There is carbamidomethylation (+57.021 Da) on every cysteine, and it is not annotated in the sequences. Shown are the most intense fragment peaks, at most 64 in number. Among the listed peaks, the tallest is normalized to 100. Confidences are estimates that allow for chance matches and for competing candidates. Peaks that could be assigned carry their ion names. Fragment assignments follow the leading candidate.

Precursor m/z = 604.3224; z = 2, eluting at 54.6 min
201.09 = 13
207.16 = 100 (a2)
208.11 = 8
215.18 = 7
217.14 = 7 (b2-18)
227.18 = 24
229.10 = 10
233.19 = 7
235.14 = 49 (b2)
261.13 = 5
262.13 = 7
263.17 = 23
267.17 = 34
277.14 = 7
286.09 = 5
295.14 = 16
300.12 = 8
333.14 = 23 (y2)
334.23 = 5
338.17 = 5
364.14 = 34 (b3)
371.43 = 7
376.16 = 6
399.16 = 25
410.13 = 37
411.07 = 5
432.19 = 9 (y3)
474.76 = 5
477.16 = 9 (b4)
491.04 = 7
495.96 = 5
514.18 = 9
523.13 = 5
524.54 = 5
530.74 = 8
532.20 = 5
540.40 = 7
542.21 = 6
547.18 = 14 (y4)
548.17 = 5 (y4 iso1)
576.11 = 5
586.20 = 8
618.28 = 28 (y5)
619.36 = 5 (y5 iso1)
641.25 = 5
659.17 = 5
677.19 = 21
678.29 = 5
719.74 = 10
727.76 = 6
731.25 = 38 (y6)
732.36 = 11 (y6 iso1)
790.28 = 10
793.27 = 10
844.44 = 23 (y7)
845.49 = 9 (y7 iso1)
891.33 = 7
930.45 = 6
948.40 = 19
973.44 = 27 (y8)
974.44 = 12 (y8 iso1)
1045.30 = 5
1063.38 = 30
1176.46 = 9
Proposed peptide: SFEIIADVWK
Est. probability: 99%
Runners-up: none found
Elemental formula: C58H86N12O16 | Precursor error: +1.5 ppm | Share of listed intensity explained: 46% | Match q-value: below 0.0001 | Protein: Uncharacterized protein YvbT (yvbT, O32254) | Organism: Bacillus subtilis | Measured neutral mass: 1206.630 Da | Order taken from the database: S1-F2, W9-K10

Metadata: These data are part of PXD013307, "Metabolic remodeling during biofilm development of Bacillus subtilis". Material from Bacillus subtilis subsp. subtilis NCIB 3610 = ATCC 6051 = DSM 10 was analysed. Sample conditions: strain: NCIB 3610; material: pellicle biofilm cells; time: 32 h. Cleaved with trypsin. Fragmentation method: HCD. Fragment m/z values are accurate only to about 0.5.